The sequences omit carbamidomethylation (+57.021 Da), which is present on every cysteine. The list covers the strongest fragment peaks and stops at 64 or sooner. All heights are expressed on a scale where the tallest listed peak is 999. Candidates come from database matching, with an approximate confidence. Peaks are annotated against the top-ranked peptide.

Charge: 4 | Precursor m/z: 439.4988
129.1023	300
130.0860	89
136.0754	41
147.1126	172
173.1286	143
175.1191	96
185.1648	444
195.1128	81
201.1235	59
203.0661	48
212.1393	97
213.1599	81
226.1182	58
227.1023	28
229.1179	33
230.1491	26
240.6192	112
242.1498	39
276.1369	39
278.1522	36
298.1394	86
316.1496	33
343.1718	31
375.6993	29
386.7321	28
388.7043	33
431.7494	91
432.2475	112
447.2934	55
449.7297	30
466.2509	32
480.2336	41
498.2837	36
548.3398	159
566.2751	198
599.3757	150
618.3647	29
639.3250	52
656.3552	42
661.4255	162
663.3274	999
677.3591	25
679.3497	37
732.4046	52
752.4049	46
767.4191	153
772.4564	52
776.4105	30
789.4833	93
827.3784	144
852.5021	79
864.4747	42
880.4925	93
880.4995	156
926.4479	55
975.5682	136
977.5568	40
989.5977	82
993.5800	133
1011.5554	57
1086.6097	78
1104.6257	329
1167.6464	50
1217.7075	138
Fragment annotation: 175.12 y1, 566.28 y4, 663.33 y5, 776.41 y6, 388.70 y6 2+, 213.16 b2, 212.14 b4-NH3 2+, 185.16 a2, 298.14 internal-PEA, 136.08 imm Y
Sequence: VLARPEANKLPPMYR, probability 90%
Theoretical neutral mass: 1753.9661 Da
Precursor error: -0.0 ppm
Share of listed intensity explained: 32%
Protein match: Prohibitin (NEMVEDRAFT_v1g242223, A7S1L7)
Residues: 107-121
Organism: Nematostella vectensis
Order not shown by the fragments: V1-L2, A3-K9, P12-Y14

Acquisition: Species of origin: Nematostella vectensis. Enzymatic digestion was performed using trypsin. Acquisition was done on Q Exactive. Fragments with a clear isotope pattern were recalculated as singly charged ions.